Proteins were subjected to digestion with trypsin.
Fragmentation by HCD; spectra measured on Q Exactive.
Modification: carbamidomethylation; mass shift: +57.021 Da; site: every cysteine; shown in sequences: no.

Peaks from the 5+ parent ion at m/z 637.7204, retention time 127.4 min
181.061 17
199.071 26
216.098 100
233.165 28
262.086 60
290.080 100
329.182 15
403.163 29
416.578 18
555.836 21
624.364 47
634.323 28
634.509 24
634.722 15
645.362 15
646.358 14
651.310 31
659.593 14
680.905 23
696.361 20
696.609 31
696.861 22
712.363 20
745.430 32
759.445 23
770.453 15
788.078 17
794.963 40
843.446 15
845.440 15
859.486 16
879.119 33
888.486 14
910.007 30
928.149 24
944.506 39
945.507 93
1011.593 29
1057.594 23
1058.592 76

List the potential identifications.
CEIFTTAHDYQTEVEIHVLQGERPLAK
Probability correct: 99%

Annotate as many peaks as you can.
290.080 (b2) | 262.086 (a2) | 624.364 (y11^2) | 794.963 (y14^2) | 879.119 (y23^3) | 745.430 (y13^2) | 910.007 (y16^2) | 403.163 (b3) | 1011.593 (y9) | 634.323 (precursor-NH3^5) | 928.149 (y24^3) | 680.905 (y12^2) | 555.836 (y10^2) | 416.578 (y11^3) | 788.078 (y20^3) | 859.486 (y15^2) | 770.453 (y7) | 845.440 (y22^3)

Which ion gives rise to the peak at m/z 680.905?
The signal at m/z 680.905 corresponds to y12^2, namely the last 12 residues (IHVLQGERPLAK), charge 2+.

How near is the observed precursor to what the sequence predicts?
The calculated m/z equals 637.7205; accordingly, the error equals -0.1 ppm.